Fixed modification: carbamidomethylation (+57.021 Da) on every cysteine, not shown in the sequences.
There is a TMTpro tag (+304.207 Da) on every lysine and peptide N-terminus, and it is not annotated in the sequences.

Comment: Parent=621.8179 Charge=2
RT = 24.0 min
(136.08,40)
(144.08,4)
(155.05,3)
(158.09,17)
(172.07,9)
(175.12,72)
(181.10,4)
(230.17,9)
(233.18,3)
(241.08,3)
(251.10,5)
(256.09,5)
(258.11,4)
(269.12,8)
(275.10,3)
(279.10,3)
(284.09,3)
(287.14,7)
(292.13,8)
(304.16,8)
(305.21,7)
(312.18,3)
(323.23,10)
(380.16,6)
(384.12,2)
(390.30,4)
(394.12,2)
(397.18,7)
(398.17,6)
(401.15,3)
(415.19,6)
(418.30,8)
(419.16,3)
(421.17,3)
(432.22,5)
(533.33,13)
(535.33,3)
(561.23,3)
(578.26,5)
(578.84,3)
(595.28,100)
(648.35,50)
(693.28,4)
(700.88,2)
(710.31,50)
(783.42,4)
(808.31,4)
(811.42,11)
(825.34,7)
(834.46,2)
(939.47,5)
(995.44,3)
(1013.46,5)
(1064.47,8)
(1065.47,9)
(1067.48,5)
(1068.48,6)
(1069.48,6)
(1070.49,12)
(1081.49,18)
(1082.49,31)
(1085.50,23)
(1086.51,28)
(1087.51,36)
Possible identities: {"LDDYQER": "confident"}
Mods: only the fixed ones
Elemental formula: C47[13C]7H84N12[15N]2O19
Bonds covered: 6 of 6
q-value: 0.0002
Precursor neutral mass: 1241.621 Da
Peak annotations: 595.28 [y(4)], 175.12 [y(1)], 648.35 [b(3)], 710.31 [y(5)], 136.08 [immonium Y], 158.09 [y(1)-NH3], 533.33 [b(2)], 811.42 [b(4)], 304.16 [y(2)], 292.13 [internal YQ], 418.30 [b(1)], 287.14 [y(2)-NH3], 825.34 [y(6)], 305.21 [whole tag], 415.19 [y(3)-NH3], 939.47 [b(5)], 251.10 [internal DY-CO], 578.26 [y(4)-NH3], 432.22 [y(3)], 258.11 [internal QE], 783.42 [a(4)], 693.28 [y(5)-NH3], 390.30 [a(1)], 808.31 [y(6)-NH3], 279.10 [internal DY], 421.17 [internal YQE], 394.12 [internal DDY]

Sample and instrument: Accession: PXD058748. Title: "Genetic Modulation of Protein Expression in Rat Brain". Species of origin: Rattus norvegicus. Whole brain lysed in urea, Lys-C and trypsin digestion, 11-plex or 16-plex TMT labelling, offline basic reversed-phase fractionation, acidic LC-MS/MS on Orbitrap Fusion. Sample conditions: material: whole brain. The digesting enzyme was trypsin. Mass spectrometer Orbitrap Fusion, fragmentation HCD.